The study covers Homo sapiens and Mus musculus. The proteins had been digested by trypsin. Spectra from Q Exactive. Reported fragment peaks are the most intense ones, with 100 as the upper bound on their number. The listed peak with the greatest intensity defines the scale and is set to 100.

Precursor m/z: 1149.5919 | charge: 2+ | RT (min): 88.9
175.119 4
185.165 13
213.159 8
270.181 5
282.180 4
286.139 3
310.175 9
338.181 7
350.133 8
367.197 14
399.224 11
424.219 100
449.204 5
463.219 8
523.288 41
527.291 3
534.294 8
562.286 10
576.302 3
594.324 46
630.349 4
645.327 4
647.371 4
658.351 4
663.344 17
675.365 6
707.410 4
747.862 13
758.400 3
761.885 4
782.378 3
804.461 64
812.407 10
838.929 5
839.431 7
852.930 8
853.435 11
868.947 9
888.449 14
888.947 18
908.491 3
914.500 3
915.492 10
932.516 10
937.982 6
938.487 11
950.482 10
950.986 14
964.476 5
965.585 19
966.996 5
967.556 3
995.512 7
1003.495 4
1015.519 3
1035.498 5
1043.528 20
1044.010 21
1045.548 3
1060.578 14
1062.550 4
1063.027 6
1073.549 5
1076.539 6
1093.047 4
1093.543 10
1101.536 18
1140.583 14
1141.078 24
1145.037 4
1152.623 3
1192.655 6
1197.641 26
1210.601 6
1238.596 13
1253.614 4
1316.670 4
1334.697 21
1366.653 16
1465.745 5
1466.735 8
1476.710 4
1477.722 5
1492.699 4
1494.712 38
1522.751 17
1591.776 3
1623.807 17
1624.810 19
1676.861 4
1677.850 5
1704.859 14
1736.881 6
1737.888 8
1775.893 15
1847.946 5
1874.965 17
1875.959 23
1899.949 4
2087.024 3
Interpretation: IVGEYLTGMHHQQPIAVGGYK (very high, 99%)
Modified residues: none
Chemical formula: C104H160N28O29S
Calculated monoisotopic mass: 2297.1627 Da
Precursor error: +2.9 ppm
Measured neutral mass: 2297.169 Da
Stretches of unproven order: none
Ion assignments:
* 310.175 = y2
* 367.197 = y3
* 424.219 = y4
* 523.288 = y5
* 594.324 = y6
* 707.410 = y7
* 804.461 = y8
* 932.516 = y9
* 1060.578 = y10
* 1197.641 = y11
* 1334.697 = y12
* 1465.745 = y13
* 1522.751 = y14
* 761.885 = y14(2+)
* 1623.807 = y15
* 812.407 = y15(2+)
* 1736.881 = y16
* 868.947 = y16(2+)
* 1899.949 = y17
* 950.482 = y17(2+)
* 1093.047 = y20(2+)
* 213.159 = b2
* 270.181 = b3
* 399.224 = b4
* 562.286 = b5
* 675.365 = b6
* 964.476 = b9
* 1101.536 = b10
* 1238.596 = b11
* 1366.653 = b12
* 1494.712 = b13
* 747.862 = b13(2+)
* 1591.776 = b14
* 1704.859 = b15
* 852.930 = b15(2+)
* 1775.893 = b16
* 888.449 = b16(2+)
* 1874.965 = b17
* 937.982 = b17(2+)
* 1076.539 = b20(2+)
* 915.492 = y9-NH3
* 758.400 = b7-H2O
* 1476.710 = b13-H2O
* 185.165 = a2
* 534.294 = a5
* 1073.549 = a10
* 1210.601 = a11
* 1676.861 = a15
* 1140.583 = p-H2O(2+)
* 1141.078 = p-NH3(2+)
* 282.180 = internal-PIA
* 286.139 = internal-VGE
* 350.133 = internal-GEY
* 449.204 = internal-VGEY
* 463.219 = internal-GEYL
* 853.435 = b15(2+) isotope
* 888.947 = b16(2+) isotope
* 938.487 = b17(2+) isotope
* 950.986 = y17(2+) isotope
* 1093.543 = y20(2+) isotope
* 1477.722 = b13-H2O isotope
* 1624.810 = y15 isotope
* 1737.888 = y16 isotope
* 1875.959 = b17 isotope